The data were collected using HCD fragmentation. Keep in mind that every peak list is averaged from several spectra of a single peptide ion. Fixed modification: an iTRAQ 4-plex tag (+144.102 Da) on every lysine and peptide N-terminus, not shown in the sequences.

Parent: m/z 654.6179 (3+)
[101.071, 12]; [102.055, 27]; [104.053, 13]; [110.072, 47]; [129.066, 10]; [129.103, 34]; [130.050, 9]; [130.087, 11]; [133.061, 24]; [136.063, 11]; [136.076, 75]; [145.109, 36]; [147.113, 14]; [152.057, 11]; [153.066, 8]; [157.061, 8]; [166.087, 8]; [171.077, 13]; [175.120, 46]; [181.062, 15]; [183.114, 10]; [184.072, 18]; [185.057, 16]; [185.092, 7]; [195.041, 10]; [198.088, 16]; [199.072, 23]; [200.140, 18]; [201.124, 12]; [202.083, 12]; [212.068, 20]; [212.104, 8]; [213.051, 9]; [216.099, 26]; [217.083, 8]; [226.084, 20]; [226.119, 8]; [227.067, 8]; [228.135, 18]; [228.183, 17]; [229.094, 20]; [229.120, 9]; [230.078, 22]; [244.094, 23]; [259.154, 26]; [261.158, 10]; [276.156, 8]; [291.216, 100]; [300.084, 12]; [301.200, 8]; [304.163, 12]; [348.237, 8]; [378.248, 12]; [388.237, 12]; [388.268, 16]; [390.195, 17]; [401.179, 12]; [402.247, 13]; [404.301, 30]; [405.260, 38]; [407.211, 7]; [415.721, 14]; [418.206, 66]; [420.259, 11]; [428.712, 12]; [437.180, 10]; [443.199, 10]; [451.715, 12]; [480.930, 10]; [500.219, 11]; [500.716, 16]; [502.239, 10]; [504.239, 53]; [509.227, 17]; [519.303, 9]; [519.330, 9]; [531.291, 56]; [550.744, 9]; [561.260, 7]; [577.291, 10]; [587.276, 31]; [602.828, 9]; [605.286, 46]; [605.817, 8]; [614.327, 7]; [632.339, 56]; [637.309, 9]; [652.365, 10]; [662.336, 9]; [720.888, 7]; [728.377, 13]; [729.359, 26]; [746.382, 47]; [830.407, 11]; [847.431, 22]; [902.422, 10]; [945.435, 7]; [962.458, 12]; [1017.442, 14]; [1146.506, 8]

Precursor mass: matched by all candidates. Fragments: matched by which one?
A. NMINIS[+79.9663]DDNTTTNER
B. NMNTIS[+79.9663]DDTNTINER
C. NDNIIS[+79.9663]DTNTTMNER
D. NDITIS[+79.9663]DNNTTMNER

Answer: B
Tally of matched b and y ions: 5 for A, 12 for B, 4 for C and 4 for D.

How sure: 95%
Fragment annotation: imm. E (102.055), imm. M (104.053), tag ion (145.109), y1 (175.120), b1 (259.154), y2 (304.163), b2 (390.195), y3-NH3 (401.179), y3 (418.206), b3 (504.239), y4 (531.291), a4 (577.291), b4-H2O (587.276), b4 (605.286), y5-H2O (614.327), y5 (632.339), y6-H2O (728.377), y6-NH3 (729.359), y6 (746.382), y7-NH3 (830.407), y7 (847.431), b7-H3PO4 (902.422), y8-NH3 (945.435), y8 (962.458), b8-H3PO4 (1017.442), y10-H3PO4 (1146.506)